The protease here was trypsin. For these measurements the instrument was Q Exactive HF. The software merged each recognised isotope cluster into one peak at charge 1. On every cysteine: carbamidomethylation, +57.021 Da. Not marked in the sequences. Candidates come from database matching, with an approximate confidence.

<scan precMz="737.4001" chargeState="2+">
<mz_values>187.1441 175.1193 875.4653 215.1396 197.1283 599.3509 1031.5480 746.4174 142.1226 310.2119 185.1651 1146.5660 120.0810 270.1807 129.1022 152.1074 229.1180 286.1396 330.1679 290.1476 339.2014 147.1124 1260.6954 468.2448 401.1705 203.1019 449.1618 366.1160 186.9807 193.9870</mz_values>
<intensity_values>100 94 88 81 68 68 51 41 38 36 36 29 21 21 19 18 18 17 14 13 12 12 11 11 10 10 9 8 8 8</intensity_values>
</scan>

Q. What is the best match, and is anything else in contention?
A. LTLDGVEFPVIDR (confident, 99%)

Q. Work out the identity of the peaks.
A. [(120.0810, "imm. F"), (175.1193, "y1"), (187.1441, "a2"), (197.1283, "b2-H2O"), (215.1396, "b2"), (229.1180, "int LD"), (286.1396, "int LDG"), (290.1476, "y2"), (310.2119, "b3-H2O"), (330.1679, "int TLD"), (401.1705, "int DGVE"), (599.3509, "b6"), (746.4174, "y6"), (875.4653, "b8"), (1031.5480, "y9"), (1146.5660, "y10")]

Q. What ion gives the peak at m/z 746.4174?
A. mz=746.4174; ion=y6; description=the last 6 residues (FPVIDR), charge 1+

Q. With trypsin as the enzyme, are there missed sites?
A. No, none.

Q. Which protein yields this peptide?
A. Uncharacterized protein (SMACR_11441, A0A8S8Z8Y9), residues 339 to 351; it is shared, with other genes numbering 2.

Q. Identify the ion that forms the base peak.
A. m/z: 187.1441 | Ion: a2 | Description: the first 2 residues (LT), charge 1+, minus CO